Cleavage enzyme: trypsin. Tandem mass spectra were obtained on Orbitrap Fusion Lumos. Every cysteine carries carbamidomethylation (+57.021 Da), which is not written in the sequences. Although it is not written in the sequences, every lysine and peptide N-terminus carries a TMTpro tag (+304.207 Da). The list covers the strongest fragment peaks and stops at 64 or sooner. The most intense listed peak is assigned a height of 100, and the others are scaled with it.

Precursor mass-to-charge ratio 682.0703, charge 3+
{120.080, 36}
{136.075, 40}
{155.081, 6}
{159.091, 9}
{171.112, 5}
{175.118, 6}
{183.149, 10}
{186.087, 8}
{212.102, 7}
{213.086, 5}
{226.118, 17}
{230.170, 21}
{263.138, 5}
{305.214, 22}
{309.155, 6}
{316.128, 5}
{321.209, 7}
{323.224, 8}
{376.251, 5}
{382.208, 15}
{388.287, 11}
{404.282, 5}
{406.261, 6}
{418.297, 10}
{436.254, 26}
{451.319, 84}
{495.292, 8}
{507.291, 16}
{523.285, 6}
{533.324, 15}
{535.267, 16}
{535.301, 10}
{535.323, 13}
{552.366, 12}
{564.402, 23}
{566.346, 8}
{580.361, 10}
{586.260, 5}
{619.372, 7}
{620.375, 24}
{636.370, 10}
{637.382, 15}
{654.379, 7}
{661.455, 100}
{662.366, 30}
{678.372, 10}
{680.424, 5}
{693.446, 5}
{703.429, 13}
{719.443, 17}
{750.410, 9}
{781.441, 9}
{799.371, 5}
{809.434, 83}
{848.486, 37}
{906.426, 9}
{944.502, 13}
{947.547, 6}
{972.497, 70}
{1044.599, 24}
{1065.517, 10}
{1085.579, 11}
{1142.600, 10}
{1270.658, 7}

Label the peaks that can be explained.
y1 451.32
y2 564.40
y3 661.46
b1 418.30
b2 533.32
b3 662.37
b4 809.43
b5 972.50
b6 1085.58
b7 1142.60
b8 1270.66
a4 781.44
a5 944.50
int(IG) 171.11
int(GQ) 186.09
immonium F 120.08
immonium Y 136.08
cleaved tag 305.21

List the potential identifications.
LDEFYIGQIPLK
Posterior probability: 99%